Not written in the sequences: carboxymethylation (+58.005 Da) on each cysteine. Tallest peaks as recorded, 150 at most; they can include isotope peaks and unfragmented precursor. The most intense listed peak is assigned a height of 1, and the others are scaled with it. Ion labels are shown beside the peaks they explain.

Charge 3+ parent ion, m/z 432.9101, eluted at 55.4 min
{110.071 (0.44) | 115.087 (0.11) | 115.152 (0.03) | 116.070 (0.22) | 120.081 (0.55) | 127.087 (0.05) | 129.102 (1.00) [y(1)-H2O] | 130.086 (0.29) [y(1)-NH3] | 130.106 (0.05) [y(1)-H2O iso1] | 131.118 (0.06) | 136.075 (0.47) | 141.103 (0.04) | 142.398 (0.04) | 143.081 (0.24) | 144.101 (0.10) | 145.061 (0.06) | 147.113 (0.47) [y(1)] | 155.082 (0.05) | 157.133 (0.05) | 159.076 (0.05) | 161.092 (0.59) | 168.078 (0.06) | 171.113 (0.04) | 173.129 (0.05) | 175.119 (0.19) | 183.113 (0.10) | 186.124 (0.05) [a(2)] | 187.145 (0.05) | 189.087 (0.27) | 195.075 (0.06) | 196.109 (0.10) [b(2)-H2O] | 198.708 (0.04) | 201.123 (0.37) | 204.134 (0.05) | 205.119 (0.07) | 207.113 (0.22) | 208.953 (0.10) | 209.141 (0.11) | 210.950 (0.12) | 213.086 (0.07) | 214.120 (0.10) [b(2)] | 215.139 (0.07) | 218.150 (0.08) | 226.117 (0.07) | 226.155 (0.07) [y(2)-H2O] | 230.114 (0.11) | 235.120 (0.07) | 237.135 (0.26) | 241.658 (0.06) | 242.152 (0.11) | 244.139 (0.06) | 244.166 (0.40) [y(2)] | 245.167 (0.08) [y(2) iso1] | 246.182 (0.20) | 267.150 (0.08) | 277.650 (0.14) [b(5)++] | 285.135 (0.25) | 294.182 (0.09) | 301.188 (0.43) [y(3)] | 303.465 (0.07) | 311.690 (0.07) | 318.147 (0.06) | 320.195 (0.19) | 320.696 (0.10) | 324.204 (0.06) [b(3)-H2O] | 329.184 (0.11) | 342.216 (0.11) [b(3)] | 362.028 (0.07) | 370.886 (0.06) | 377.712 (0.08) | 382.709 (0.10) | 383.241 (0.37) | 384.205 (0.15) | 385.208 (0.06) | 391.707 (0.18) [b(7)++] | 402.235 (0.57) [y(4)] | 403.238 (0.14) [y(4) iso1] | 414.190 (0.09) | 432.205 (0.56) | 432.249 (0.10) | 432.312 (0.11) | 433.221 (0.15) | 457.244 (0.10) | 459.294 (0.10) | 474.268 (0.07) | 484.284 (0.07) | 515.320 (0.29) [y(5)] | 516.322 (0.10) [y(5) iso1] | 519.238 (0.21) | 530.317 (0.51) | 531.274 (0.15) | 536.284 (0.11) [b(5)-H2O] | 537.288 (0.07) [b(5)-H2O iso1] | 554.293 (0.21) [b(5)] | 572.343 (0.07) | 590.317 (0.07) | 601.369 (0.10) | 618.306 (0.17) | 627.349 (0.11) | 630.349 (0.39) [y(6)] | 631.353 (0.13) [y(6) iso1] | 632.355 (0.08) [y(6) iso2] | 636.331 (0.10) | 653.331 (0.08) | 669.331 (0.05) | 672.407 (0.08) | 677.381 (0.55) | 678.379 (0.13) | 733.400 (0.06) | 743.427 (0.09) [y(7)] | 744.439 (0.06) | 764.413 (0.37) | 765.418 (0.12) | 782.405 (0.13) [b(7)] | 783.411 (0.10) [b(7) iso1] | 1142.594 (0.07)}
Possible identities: {"(fo)-GKKPDIDITGPK": "85%", "something unlisted": "15%"}
Elemental formula: C57H97N15O19
Calculated mass: 1295.7085 Da
Matched intensity: 32%
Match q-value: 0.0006
Protein's organism: Homo sapiens
Measured neutral mass: 1295.708 Da

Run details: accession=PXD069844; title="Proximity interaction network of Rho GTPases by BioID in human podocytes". The sample material stems from Homo sapiens. Sample conditions: material: immortalized podocytes, streptavidin pulldown. Peptides were produced with trypsin as the protease. MS used: Orbitrap Fusion.